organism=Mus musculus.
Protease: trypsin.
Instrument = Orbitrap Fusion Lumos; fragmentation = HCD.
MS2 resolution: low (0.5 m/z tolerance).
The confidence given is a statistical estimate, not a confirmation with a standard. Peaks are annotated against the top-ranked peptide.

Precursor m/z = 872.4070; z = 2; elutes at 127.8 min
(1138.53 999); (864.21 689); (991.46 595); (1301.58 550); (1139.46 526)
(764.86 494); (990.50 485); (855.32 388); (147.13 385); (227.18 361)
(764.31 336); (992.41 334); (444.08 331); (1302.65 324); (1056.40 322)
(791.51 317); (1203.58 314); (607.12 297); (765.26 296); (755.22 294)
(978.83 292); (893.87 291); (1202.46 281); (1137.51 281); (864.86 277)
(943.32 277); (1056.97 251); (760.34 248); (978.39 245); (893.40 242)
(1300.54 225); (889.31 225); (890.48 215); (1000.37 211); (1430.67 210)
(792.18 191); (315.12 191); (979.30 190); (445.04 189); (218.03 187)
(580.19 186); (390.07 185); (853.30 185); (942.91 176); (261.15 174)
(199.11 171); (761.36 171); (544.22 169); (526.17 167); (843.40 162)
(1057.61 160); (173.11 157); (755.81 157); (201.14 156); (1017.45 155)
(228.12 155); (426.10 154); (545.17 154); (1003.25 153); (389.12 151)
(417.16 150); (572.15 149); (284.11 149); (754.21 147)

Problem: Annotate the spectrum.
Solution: [(147.13, "y1 +K"), (760.34, "y6"), (889.31, "y7 +E"), (990.50, "y8 +T"), (1137.51, "y9 +F"), (1300.54, "y10 +Y"), (764.31, "y12(2+) +PE"), (218.03, "b2 +C[Carbamidomethyl]G"), (315.12, "b3 +P"), (444.08, "b4 +E"), (607.12, "b5 +Y"), (754.21, "b6 +F"), (855.32, "b7 +T"), (426.10, "b4-H2O"), (864.21, "precursor-NH3(2+)")]

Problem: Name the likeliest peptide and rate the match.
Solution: C[Carbamidomethyl]GPEYFTEC[Carbamidomethyl]LNLIK, near certain, 99%

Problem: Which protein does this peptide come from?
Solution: Elongator complex protein 1 (Elp1, Q7TT37), residues 954 to 967.

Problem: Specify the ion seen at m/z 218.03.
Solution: What appears at m/z 218.03 is b2, namely the first 2 residues (CG), charge 1+.

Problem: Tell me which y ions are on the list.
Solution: y1, y6, y7, y8, y9, y10 and y12.

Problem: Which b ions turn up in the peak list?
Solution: b2, b3, b4, b5, b6 and b7.